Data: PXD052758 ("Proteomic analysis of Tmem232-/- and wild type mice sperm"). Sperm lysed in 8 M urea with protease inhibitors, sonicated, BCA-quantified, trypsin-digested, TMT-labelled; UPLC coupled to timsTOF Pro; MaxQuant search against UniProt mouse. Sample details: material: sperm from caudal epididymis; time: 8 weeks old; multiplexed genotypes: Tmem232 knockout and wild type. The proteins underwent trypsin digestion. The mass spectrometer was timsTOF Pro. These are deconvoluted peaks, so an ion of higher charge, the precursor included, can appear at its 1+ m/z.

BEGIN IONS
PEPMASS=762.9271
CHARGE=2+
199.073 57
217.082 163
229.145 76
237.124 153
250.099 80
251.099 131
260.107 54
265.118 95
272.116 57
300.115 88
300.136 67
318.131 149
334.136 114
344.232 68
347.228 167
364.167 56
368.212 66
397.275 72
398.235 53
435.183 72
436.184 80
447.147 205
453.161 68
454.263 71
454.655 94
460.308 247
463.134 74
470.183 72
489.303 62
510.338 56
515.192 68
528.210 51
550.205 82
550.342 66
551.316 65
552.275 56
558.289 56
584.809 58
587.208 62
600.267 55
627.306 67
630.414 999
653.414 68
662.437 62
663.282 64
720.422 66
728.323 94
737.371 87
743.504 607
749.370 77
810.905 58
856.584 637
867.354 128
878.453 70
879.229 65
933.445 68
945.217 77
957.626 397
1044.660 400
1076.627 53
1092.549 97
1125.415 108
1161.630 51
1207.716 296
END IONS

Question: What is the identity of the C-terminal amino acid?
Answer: The residue is lysine (K).

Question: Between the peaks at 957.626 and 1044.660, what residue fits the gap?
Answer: The gap amounts to 87.034; the matching residue is serine (S) at residue mass 87.032.

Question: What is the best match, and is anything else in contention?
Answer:
1. SETYSTLIGLLLSK [99%]

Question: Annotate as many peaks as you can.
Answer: 630.414 y_6 | 856.584 y_8 | 743.504 y_7 | 1044.660 y_10 | 957.626 y_9 | 1207.716 y_11 | 460.308 y_4 | 347.228 y_3 | 217.082 b_2 | 237.124 int TY-CO | 318.131 b_3 | 265.118 int TY | 300.115 b_3-H2O | 550.205 b_5-H2O | 199.073 b_2-H2O

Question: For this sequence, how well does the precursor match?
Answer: Theoretical m/z 762.9296; mass error -3.3 ppm.

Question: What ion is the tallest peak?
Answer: m/z 630.414 is identified as y_6, representing the last 6 residues (GLLLSK), charge 1+.

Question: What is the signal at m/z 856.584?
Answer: At m/z 856.584: y_8, corresponding to the last 8 residues (LIGLLLSK), charge 1+.